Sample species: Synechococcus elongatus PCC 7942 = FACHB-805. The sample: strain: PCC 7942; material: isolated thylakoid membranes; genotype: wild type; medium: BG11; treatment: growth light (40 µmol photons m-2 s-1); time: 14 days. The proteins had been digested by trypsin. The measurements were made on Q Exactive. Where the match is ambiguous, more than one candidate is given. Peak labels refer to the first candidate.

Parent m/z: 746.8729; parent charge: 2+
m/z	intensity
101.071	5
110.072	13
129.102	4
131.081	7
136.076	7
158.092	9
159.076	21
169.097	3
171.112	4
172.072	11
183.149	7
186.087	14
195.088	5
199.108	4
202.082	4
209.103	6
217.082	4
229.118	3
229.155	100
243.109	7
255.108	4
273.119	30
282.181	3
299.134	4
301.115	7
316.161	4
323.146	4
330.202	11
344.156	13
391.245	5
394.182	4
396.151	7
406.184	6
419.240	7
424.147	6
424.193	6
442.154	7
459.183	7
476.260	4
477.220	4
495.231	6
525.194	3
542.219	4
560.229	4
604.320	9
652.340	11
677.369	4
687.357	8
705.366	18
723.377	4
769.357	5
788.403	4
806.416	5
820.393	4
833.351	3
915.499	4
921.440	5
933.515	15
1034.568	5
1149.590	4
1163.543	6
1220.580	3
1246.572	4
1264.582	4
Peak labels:
ion	m/z
y2	229.155
y3	330.202
y6	652.340
y7	723.377
y9	933.515
y10	1034.568
y11	1149.590
b2	159.076
b3	273.119
b4	344.156
b5	459.183
b6	560.229
b12	1163.543
b13	1264.582
y7-18	705.366
y9-18	915.499
b3-18	255.108
b5-17	442.154
b6-18	542.219
b13-18	1246.572
a2	131.081
a4	316.161
NA-28 internal	158.092
TP-28 internal	171.112
GN internal	172.072
NA internal	186.087
HG internal	195.088
TP internal	199.108
AH internal	209.103
DT internal	217.082
GNA internal	243.109
PIA internal	282.181
NAD internal	301.115
HGQ internal	323.146
AHGQ internal	394.182
PIAH internal	419.240
HGQT internal	424.193
PIAHG internal	476.260
PIAHGQ internal	604.320
imm. Q	101.071
imm. H	110.072
Proposed peptide: TGNADTPIAHGQTPL
Probability: 0.99
Close rivals: none in contention
Mods: none
Theoretical neutral mass: 1491.7318 Da
Error: -0.4 ppm
Intensity explained: 79%
Bonds covered: 9 of 14
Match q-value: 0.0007
Measured neutral mass: 1491.731 Da
Cleavage: one end was not made by the enzyme